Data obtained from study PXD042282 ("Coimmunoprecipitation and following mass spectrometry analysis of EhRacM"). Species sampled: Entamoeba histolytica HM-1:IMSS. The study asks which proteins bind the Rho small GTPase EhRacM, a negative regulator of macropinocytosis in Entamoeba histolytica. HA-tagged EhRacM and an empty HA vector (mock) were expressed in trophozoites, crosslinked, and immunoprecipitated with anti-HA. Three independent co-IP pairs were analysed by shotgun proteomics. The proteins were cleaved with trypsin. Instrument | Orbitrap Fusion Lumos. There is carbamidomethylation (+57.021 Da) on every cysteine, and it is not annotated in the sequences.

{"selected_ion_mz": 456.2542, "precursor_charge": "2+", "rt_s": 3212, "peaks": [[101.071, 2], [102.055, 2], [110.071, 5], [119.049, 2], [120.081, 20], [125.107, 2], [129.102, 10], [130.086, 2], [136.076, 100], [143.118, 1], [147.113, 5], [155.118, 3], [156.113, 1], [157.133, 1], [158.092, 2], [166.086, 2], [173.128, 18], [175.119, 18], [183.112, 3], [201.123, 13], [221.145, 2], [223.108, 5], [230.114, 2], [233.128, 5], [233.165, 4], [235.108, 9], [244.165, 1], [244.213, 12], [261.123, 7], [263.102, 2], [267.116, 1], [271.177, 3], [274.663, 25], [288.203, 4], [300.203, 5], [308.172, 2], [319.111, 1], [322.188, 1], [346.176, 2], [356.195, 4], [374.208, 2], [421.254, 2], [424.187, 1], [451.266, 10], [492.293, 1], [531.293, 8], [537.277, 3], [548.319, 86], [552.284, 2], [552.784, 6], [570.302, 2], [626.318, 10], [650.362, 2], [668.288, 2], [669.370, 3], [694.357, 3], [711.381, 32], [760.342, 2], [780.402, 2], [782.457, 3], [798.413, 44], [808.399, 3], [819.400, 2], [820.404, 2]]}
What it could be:
  LSYPYIR: near certain, 99%
Calculated monoisotopic mass: 910.4913 Da | Mass error: +2.8 ppm | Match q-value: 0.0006
Matched peaks:
136.076 imm(Y)
158.092 y1-NH3+
173.128 a2+
175.119 y1+
183.112 b2-H2O+
201.123 b2+
233.128 int YP-CO
261.123 int YP
271.177 y2-NH3+
274.663 y4++
288.203 y2+
346.176 b3-H2O+
356.195 y5++
374.208 int PYI
424.187 int YPY
451.266 y3+
531.293 y4-NH3+
548.319 y4+
694.357 y5-NH3+
711.381 y5+
780.402 y6-H2O+
798.413 y6+